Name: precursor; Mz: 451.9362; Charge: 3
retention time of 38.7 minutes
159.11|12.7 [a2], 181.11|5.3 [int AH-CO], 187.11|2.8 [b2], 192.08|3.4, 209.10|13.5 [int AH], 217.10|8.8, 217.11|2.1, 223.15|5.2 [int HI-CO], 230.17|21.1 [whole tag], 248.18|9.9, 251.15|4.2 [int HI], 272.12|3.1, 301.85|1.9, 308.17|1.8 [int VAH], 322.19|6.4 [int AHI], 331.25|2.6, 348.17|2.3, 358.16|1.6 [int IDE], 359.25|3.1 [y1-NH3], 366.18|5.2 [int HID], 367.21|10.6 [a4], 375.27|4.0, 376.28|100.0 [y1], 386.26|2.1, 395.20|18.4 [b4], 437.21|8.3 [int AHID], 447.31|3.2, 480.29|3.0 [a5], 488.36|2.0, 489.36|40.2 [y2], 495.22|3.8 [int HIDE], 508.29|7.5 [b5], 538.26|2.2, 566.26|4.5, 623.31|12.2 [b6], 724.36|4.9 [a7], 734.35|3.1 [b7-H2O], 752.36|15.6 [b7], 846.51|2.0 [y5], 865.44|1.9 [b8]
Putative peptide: SVAHIDELIK[TMT6plex]
Estimated confidence: near certain, 99%
Modifications: a TMT 6/10/11-plex tag on K10 | Formula: C58[13C]4H105N14[15N]O18 | Calculated mass: 1352.7867 Da | Mass error: +0.1 ppm | Intensity explained: 86% | Protein match: Hemocyanin type 1 (A0A7R6RYX0) | Protein positions: 1975-1984 | Residues whose order the peaks leave open: S1-V2, A3-H4

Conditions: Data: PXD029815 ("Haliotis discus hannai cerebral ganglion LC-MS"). The sample comes from Haliotis discus hannai. Experimental condition: run type: fraction series; material: cerebral ganglion; time of day: 00:00 (group D) and 12:00 (group L) mixed in TMT set. enzyme=trypsin. Data were collected with HCD fragmentation on LTQ FT.